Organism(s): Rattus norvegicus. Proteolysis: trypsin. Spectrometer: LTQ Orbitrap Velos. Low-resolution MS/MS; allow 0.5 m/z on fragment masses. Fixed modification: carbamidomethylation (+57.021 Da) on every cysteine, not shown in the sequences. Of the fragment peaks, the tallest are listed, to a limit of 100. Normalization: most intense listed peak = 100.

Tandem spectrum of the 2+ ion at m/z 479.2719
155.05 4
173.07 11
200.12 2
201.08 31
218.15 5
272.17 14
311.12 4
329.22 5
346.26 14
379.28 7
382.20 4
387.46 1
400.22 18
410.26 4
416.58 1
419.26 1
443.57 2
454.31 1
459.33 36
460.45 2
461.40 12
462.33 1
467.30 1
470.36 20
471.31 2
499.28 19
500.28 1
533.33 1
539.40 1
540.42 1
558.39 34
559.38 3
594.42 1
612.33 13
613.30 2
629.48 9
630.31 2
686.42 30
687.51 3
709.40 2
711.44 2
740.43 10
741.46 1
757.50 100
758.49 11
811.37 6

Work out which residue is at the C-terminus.
Lysine (K)

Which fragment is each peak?
218.15: y2 +AK | 346.26: y3 +Q | 459.33: y4 +L | 558.39: y5 +V | 629.48: y6 +A | 686.42: y7 +G | 757.50: y8 +A | 379.28: y8^2 | 201.08: b2 +AE | 272.17: b3 +A | 400.22: b5 +GA | 499.28: b6 +V | 612.33: b7 +L | 740.43: b8 +Q | 811.37: b9 +A | 311.12: b4-H2O | 382.20: b5-H2O | 173.07: a2 | 470.36: prec-H2O^2 | 460.45: y4 isotope | 500.28: b6 isotope | 559.38: y5 isotope | 613.30: b7 isotope | 630.31: y6 isotope | 687.51: y7 isotope | 741.46: b8 isotope | 758.49: y8 isotope

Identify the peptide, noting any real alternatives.
AEAGAVLQAK (99%)